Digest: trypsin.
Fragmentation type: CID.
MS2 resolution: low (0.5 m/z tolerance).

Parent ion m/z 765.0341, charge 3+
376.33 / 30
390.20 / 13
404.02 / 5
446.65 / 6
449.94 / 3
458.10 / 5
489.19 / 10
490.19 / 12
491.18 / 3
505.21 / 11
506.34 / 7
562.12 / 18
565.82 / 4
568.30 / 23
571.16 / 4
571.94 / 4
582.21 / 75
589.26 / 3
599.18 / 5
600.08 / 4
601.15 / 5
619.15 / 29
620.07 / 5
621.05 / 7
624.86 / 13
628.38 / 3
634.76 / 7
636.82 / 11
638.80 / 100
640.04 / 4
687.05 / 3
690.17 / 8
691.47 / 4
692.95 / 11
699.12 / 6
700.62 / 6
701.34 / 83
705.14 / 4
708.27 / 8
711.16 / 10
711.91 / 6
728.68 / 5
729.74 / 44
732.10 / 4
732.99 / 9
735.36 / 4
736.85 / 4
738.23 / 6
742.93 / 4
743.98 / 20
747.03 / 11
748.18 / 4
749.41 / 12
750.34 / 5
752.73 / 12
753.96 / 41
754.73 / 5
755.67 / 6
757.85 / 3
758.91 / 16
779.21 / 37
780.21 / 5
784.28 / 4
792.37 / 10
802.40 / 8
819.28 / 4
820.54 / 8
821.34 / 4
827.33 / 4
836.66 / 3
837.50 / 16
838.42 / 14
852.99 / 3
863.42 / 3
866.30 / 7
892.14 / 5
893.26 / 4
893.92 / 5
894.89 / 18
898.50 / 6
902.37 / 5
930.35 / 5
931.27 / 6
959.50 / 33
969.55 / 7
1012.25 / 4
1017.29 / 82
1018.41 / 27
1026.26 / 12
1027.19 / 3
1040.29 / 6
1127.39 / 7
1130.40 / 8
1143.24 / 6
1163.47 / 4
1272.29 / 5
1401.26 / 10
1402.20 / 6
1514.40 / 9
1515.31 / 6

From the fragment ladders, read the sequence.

In neutral form, the 3+ precursor at m/z 765.0341 has a mass of 2292.080 Da.

y ions, from the C-terminus, starting at water plus a proton (19.018):
y1 376.33: +357.31 = K(+229.16)
y2 505.21: +128.88 = E
y3 562.12: +56.91 = G
y4 619.15: +57.03 = G
y5 779.21: +160.06 = C(+57.02)
Spacing between the final y ion and MH+: 1513.88 = a gap, left open

The b-ion series, read from the N-terminus, with a start of 1.007 (one proton):
b2 458.10: +457.09 = a gap that fits D + L/I, or E + V, or M + P, or N + N, after taking off the terminal +229.16 (order open)
b3 621.05: +162.95 = Y
b4 784.28: +163.23 = Y
b6 1012.25: +227.97 = a gap that fits D + L/I, or E + V, or M + P, or N + N (order open)
b7 1143.24: +130.99 = M
b8 1272.29: +129.05 = E
b9 1401.26: +128.97 = E
b10 1514.40: +113.14 = L/I

From these steps alone: <457.09>YY<227.97>MEELC(cam)GGEK(tmt). Any L could be I.

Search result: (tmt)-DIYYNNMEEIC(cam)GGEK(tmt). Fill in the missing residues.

457.09 = (tmt)-DI (calculated 457.274)
227.97 = NN (calculated 228.086)
Calculated mass 2292.081 Da; observed 2292.080 Da.

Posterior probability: 99%
Explained peaks:
ion	m/z
y1	376.33
y2	505.21
y3	562.12
y4	619.15
y5	779.21
y5 2+	390.20
b2	458.10
b3	621.05
b4	784.28
b6	1012.25
b7	1143.24
b8	1272.29
b8 2+	636.82
b9	1401.26
b9 2+	701.34
b10	1514.40
b10 2+	757.85
b12 2+	866.30
b13 2+	894.89
b14 2+	959.50
y4-H2O	601.15
parent-H2O 3+	758.91
y4 isotope	620.07
y5 isotope	780.21
b9 isotope	1402.20
b10 isotope	1515.31